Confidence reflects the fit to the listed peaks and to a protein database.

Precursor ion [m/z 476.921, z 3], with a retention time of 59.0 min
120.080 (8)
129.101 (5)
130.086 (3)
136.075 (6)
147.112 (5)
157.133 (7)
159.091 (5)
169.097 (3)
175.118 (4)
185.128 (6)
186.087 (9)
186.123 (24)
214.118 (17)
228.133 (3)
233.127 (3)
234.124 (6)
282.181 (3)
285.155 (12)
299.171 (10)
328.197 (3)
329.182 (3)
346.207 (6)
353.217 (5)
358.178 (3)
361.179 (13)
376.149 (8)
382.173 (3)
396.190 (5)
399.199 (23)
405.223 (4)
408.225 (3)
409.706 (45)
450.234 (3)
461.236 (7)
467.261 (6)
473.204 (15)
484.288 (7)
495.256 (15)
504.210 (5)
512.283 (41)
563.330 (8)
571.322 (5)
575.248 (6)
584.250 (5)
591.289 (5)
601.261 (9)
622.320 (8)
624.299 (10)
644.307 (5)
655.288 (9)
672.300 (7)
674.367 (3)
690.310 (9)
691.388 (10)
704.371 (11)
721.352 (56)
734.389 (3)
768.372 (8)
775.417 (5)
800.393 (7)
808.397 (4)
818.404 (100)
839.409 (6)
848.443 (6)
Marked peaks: 147.112 y1 | 346.207 y3 | 461.236 y4 | 624.299 y5 | 721.352 y6 | 361.179 y6++ | 818.404 y7 | 409.706 y7++ | 214.118 b2 | 285.155 b3 | 399.199 b4 | 512.283 b5 | 129.101 y1-H2O | 130.086 y1-NH3 | 328.197 y3-H2O | 329.182 y3-NH3 | 800.393 y7-H2O | 450.234 y8-H2O++ | 382.173 b4-NH3 | 495.256 b5-NH3 | 186.123 a2 | 484.288 a5 | 186.087 internal-AN | 228.133 internal-NL | 299.171 internal-ANL | 358.178 internal-PPY | 376.149 internal-PYD | 473.204 internal-PPYD | 504.210 internal-PYDQ | 575.248 internal-PYDQA | 601.261 internal-PPYDQ | 672.300 internal-PPYDQA | 136.075 imm. Y
Matches:
1) NVANLVPPYDQAK (0.99)
Mods: none
Chemical formula: C64H101N17O20
Monoisotopic mass: 1427.7409 Da
Measured neutral mass: 1427.741 Da
Stretches of unproven order: N1-V2, Q11-A12

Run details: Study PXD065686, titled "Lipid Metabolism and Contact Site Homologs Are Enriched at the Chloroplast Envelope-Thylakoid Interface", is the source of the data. Organism: Lathyrus oleraceus. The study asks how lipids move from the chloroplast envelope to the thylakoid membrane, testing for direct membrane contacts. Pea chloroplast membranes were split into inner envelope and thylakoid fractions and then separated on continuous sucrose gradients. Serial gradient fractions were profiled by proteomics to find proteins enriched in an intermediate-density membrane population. Sample conditions: material: chloroplast membrane fraction; extract: sucrose gradient membrane fraction, in-gel tryptic digest. Proteolysis was carried out with trypsin. The instrument used was Orbitrap Eclipse.